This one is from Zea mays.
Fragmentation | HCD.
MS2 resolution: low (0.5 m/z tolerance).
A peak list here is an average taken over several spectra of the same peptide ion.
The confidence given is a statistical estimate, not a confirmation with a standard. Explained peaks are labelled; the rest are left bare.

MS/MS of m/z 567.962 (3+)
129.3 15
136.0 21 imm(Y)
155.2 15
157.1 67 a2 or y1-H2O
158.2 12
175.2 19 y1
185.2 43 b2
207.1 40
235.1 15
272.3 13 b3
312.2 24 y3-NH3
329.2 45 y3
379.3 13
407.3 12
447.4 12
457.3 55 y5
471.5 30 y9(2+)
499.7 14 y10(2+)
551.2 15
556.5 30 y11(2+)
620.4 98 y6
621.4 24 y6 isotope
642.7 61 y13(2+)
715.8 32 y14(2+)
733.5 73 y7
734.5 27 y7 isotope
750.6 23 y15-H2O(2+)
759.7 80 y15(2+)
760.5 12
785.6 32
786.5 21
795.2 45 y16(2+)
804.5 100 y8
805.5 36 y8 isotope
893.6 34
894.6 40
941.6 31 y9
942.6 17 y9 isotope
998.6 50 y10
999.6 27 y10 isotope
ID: IASFGDLGHAIYGAPGR (very high, 99%)
Molecular formula: C77H116N22O22 | Intensity explained: 79% | Backbone bonds with an ion: 13 of 16 | Order taken from the database: G5-D6, G13-A14, P15-G16